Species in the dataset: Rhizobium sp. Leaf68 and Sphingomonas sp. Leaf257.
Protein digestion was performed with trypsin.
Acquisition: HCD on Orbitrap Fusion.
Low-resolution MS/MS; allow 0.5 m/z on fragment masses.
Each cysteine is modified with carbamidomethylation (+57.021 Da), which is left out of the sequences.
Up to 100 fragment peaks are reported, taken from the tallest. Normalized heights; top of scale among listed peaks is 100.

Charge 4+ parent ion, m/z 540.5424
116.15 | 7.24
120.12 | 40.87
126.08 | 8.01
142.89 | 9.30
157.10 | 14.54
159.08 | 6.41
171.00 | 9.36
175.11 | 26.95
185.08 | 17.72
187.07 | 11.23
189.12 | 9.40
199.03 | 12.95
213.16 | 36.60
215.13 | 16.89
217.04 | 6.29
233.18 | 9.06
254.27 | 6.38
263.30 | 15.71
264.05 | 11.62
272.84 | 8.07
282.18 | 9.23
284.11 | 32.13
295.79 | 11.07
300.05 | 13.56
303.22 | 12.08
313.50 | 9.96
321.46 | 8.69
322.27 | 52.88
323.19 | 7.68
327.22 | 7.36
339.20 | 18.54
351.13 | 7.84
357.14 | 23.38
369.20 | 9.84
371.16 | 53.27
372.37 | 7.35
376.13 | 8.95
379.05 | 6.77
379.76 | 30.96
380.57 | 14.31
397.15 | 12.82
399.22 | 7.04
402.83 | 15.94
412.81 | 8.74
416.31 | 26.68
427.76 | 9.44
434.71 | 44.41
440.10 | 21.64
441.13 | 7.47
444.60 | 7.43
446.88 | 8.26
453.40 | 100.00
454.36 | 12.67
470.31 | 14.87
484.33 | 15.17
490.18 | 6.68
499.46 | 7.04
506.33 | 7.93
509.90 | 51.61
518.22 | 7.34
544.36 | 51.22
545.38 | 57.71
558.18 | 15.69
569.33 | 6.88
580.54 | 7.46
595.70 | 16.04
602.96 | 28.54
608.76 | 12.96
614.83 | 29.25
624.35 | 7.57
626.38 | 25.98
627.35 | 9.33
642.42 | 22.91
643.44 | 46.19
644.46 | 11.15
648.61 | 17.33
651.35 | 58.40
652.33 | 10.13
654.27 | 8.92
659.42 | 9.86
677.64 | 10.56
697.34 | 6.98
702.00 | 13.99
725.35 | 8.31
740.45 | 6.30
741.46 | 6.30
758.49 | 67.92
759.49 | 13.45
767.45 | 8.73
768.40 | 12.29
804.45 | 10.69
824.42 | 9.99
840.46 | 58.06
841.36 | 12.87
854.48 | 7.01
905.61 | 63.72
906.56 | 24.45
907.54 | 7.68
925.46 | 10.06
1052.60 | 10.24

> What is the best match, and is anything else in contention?
* ESSGLRIDPDALFDVQIKR (prob. 0.99)

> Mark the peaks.
imm F = 120.12; y1-18 = 157.10; y1 = 175.11; a2 = 189.12; b2-18 = 199.03; b2 = 217.04; y4^2 = 272.84; y2 = 303.22; y5^2 = 322.27; y6^2 = 379.76; y3-17 = 399.22; y3 = 416.31; y11^3 = 434.71; y7^2 = 453.40; y8^2 = 509.90; y4 = 544.36; y9^2 = 545.38; y10^2 = 602.96; y5-17 = 626.38; y5-17 M+1 = 627.35; y5 = 643.44; y5 M+1 = 644.46; y11^2 = 651.35; y6-18 = 740.45; y6-17 = 741.46; y6 = 758.49; y6 M+1 = 759.49; b8-18 = 840.46; b8-18 M+1 = 841.36; y7 = 905.61; y7 M+1 = 906.56

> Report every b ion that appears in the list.
b2.

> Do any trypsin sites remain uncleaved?
2 skipped, after R6 and K18.

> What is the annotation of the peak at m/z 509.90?
The ion observed at m/z 509.90 is y8^2. It represents the last 8 residues (LFDVQIKR), charge 2+.

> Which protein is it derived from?
Alpha-1,4 glucan phosphorylase (HKX05_09260, A0A7Y7UPU2, Sphingomonas sanguinis), residues 533 to 551; the same sequence is also encoded elsewhere (other genes: 4).